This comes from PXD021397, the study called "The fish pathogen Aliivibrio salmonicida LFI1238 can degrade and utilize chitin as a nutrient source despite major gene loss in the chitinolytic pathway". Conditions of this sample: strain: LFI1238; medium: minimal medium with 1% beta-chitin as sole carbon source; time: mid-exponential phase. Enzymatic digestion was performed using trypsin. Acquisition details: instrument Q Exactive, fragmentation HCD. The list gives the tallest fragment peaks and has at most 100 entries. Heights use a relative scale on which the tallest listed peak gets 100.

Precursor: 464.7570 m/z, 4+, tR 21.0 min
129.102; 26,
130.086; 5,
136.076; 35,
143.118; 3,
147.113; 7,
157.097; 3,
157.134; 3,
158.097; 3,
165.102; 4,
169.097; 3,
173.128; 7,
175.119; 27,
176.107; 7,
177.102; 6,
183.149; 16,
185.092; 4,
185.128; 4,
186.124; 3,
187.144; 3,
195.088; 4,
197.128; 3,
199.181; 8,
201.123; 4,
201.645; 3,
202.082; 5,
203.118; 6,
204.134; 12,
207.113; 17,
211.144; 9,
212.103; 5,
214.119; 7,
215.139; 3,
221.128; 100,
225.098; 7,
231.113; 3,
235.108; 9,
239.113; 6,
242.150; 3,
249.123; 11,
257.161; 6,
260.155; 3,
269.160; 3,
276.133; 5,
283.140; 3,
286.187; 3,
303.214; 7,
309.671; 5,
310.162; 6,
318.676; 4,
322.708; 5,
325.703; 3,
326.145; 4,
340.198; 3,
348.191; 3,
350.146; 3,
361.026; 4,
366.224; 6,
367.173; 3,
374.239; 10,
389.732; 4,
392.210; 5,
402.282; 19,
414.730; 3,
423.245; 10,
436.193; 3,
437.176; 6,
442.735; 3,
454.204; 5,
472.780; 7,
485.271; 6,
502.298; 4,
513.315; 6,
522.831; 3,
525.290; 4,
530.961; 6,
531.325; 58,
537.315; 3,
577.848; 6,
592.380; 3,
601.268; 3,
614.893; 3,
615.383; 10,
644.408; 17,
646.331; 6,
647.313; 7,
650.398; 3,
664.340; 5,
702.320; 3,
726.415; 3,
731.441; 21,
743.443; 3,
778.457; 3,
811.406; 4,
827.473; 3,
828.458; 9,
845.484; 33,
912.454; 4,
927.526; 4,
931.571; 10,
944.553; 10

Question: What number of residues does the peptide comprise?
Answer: It has 16 residues.

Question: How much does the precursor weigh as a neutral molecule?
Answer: M = (m/z − 1.00728) × 4 = 1854.999 Da.

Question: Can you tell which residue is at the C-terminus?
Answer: Arginine [R].

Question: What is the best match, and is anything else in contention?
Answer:
* TFQTHSPIVNSIEVKR (confident)

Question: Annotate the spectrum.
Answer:
  175.119 y1 +R
  303.214 y2 +K
  402.282 y3 +V
  201.645 y3^2
  531.325 y4 +E
  644.408 y5 +I
  322.708 y5^2
  731.441 y6 +S
  366.224 y6^2
  845.484 y7 +N
  423.245 y7^2
  944.553 y8 +V
  472.780 y8^2
  577.848 y10^2 +PI
  249.123 b2 +TF
  702.320 b6
  912.454 b8 +PI
  286.187 y2-17
  513.315 y4-18
  257.161 y4-18^2
  827.473 y7-18
  828.458 y7-17
  414.730 y7-17^2
  927.526 y8-17
  231.113 b2-18
  221.128 a2
  157.097 internal-SP-28
  173.128 internal-SI-28
  183.149 internal-PI-28
  185.092 internal-SP
  201.123 internal-SI
  202.082 internal-NS
  211.144 internal-PI
  214.119 internal-VN
  225.098 internal-HS
  239.113 internal-TH
  276.133 internal-FQ
  326.145 internal-THS
  367.173 internal-QTH
  454.204 internal-QTHS
Another precursor seems to contribute: KGHLTLQLQGLGK/3 at m/z 464.95, with y1 147.113, b2 186.124, y2 204.134, y4 374.239, y5 502.298, b5 537.315, y6 615.383, b6 650.398, y7 743.443, b7 778.457